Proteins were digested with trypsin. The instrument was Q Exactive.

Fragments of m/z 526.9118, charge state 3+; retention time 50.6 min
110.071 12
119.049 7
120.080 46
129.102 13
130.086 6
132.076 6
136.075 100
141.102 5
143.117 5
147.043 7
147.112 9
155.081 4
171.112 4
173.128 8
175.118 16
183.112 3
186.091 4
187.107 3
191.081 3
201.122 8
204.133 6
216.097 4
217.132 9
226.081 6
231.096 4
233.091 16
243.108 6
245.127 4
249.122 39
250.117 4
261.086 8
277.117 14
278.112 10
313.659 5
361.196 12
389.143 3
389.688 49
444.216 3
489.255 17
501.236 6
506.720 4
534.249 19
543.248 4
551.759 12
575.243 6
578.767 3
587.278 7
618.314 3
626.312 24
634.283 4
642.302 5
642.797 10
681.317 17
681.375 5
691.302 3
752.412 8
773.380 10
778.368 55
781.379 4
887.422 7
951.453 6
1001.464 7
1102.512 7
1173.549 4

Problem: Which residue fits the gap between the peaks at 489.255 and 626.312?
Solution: With a residue mass of 137.059, histidine (H) matches the gap of 137.057.

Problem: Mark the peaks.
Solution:
  175.118 y1
  361.196 y2
  489.255 y3
  626.312 y4
  313.659 y4^2+
  773.380 y5
  887.422 y6
  444.216 y6^2+
  1001.464 y7
  501.236 y7^2+
  1102.512 y8
  551.759 y8^2+
  1173.549 y9
  587.278 y9^2+
  278.112 b2
  543.248 y8-NH3^2+
  578.767 y9-NH3^2+
  642.302 y10-H2O^2+
  642.797 y10-NH3^2+
  261.086 b2-NH3
  389.143 b3-NH3
  250.117 a2
  216.097 int TN
  243.108 int NQ
  110.071 imm. H
  120.080 imm. F
  136.075 imm. Y

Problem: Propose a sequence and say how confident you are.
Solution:
1. YNQATNNFHQWR: near certain

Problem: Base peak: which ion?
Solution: The peak at m/z 136.075 is imm. Y: the immonium ion of tyrosine.

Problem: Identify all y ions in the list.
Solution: y1, y2, y3, y4, y5, y6, y7, y8 and y9.